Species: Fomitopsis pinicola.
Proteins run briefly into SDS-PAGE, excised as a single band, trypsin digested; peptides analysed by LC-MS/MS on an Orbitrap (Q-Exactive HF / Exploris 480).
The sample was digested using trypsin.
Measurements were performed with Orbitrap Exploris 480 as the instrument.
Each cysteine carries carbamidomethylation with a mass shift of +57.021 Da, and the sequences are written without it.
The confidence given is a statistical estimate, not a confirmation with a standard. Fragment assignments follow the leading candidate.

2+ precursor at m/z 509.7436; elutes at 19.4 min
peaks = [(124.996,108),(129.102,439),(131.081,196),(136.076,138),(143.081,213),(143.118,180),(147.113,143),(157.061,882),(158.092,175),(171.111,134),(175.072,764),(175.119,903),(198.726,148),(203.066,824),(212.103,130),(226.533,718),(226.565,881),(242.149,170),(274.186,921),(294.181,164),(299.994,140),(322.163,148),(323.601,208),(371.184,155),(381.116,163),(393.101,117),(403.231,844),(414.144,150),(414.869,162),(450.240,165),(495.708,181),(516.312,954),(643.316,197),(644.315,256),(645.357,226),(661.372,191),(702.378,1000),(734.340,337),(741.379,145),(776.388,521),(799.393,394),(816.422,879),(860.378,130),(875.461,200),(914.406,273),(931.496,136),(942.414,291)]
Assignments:
m/z 175.119: y1
m/z 274.186: y2
m/z 403.231: y3
m/z 516.312: y4
m/z 645.357: y5
m/z 702.378: y6
m/z 816.422: y7
m/z 203.066: b2
m/z 158.092: y1-NH3
m/z 799.393: y7-NH3
m/z 175.072: a2
Best match: SDNGEIEVR
Conf.: 99%
Alternatives: none
Calculated mass: 1017.4727 Da
Error: -0.1 ppm
Share of listed intensity explained: 47%
Backbone bonds with an ion: 7 of 8
Protein match: Eukaryotic translation initiation factor 3 subunit F (FOMPIDRAFT_1151491, S8F2J7)
Position in protein: 63-71